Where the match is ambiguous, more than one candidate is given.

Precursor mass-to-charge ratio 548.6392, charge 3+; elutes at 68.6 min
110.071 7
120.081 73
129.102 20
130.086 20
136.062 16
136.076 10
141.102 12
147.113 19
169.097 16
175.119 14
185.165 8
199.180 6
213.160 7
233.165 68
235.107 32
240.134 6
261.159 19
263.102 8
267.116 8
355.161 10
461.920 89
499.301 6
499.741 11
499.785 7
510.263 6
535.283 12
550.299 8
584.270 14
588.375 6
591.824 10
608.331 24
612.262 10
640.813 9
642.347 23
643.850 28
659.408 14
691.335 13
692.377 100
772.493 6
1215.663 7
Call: FLPAADEQIAKEALK
Match confidence: confident
Mods: none
Formula: C75H122N18O23
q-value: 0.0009
Taxon: Pseudomonas aeruginosa
Measured neutral mass: 1642.896 Da
Order not shown by the fragments: F1-L2, A5-Q8, K11-L14
Assignments:
147.113 → y1
588.375 → y5
659.408 → y6
772.493 → y7
1215.663 → y11
608.331 → y11²⁺
643.850 → y12²⁺
692.377 → y13²⁺
461.920 → y13³⁺
261.159 → b2
129.102 → y1-H2O
130.086 → y1-NH3
233.165 → a2
141.102 → internal-PA-CO
169.097 → internal-PA
240.134 → internal-PAA
355.161 → internal-PAAD
612.262 → internal-PAADEQ
120.081 → imm F

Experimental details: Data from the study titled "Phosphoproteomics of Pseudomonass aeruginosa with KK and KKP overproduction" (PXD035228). Species: Pseudomonas aeruginosa PAO1. Recorded for this sample: strain: PAO1; genotype: overexpression of pfkA-pfkB-pfpC (KKP) from pHERD20T; treatment: L-arabinose induction; medium: LB with ampicillin. Protein digestion was performed with trypsin. Acquired on Q Exactive HF with HCD.